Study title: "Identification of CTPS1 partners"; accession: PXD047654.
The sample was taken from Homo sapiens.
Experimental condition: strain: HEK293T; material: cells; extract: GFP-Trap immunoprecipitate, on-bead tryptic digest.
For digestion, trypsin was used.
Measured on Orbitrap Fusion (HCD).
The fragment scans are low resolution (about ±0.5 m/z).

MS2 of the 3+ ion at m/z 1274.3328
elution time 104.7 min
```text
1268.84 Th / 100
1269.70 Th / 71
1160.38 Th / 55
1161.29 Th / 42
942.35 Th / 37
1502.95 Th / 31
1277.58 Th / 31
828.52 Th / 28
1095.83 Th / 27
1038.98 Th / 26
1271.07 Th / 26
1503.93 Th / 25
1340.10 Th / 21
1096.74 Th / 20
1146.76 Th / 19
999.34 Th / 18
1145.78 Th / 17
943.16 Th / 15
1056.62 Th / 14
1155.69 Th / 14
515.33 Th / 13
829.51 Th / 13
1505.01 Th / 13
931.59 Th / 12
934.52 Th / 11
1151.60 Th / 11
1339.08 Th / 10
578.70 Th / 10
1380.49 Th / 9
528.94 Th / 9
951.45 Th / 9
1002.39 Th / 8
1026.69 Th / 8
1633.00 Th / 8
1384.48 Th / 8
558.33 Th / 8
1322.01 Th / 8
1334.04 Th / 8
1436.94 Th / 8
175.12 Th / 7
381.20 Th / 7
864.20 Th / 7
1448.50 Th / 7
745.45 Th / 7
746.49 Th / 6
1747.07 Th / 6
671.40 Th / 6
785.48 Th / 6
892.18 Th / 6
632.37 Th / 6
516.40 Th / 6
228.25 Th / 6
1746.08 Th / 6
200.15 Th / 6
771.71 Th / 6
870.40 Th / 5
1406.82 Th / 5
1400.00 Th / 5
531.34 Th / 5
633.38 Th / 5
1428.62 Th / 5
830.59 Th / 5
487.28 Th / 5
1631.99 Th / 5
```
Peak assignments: 1160.38 -> b21^2 | 942.35 -> y15^2 | 1502.95 -> y12 | 1277.58 -> y21^2 | 828.52 -> b8 | 1095.83 -> b20^2 | 1038.98 -> b19^2 | 1503.93 -> y12 iso1 | 1145.78 -> y9 | 1056.62 -> b10 | 1155.69 -> b11 | 515.33 -> b5 | 829.51 -> b8 iso1 | 931.59 -> y7 | 1339.08 -> b24^2 | 578.70 -> b11^2 | 1380.49 -> b25-H2O^2 | 528.94 -> b10^2 | 1026.69 -> y8-H2O | 1334.04 -> y22^2 | 1436.94 -> b26-H2O^2 | 175.12 -> y1 | 745.45 -> y6 | 1747.07 -> y14 iso1 | 632.37 -> y5 | 516.40 -> b5 iso1 | 1746.08 -> y14 | 531.34 -> y4 | 487.28 -> a5 | 1631.99 -> y13
Best hit: TRGSIPTDVEVLPTETEIHNEPFLTLWLTQVER 0.90
PTMs: none
Chemical formula: C171H270N44O55
Monoisotopic mass: 3819.9683 Da
Mass error: +2.2 ppm
Intensity explained: 47%
From protein: Proliferation marker protein Ki-67 (MKI67, P46013)
Position in protein: 422-454
Species: Homo sapiens
Neutral mass: 3819.977 Da